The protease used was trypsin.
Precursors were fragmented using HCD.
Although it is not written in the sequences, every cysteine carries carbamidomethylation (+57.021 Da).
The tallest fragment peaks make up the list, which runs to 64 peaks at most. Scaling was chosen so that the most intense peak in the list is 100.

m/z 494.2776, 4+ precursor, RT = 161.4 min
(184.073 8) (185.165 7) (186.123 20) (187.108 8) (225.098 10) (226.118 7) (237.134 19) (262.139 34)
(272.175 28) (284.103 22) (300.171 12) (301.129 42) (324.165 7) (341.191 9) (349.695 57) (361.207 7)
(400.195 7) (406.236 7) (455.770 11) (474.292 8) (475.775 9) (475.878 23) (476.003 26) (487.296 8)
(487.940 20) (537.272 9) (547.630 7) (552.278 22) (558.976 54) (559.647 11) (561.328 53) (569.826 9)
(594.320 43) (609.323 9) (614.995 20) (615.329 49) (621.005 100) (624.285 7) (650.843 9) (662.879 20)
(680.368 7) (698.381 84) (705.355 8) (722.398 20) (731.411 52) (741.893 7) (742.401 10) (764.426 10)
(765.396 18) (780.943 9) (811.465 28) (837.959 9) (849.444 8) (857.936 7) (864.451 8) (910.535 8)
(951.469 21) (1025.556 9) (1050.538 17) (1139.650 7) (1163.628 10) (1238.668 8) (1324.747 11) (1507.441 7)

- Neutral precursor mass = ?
  1973.081 Da, where the mass equals 4 times (m/z − 1.00728).

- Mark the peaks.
  262.139 -> y2 +DK; 361.207 -> y3 +V; 474.292 -> y4 +L; 561.328 -> y5 +S; 698.381 -> y6 +H; 349.695 -> y6²⁺; 811.465 -> y7 +L; 406.236 -> y7²⁺; 910.535 -> y8 +V; 455.770 -> y8²⁺; 1025.556 -> y9 +N(deam); 569.826 -> y10²⁺ +L; 1324.747 -> y12 +SV; 662.879 -> y12²⁺; 731.411 -> y13²⁺ +H; 487.940 -> y13³⁺; 780.943 -> y14²⁺ +V; 837.959 -> y15²⁺ +N; 558.976 -> y15³⁺; 621.005 -> y16³⁺ +W; 300.171 -> b2 +IW; 1163.628 -> b10; 680.368 -> y6-H2O; 722.398 -> y13-H2O²⁺; 741.893 -> b13-H2O²⁺; 272.175 -> a2; 187.108 -> int(SV); 225.098 -> int(HS); 237.134 -> int(VH); 301.129 -> int(WN); 324.165 -> int(VHS); 400.195 -> int(WNV); 742.401 -> b13-H2O²⁺+i

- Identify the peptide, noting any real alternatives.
  IWNVHSVLN(deam)VLHSLVDK
Reliability: secure, 99%
Alternatives: none close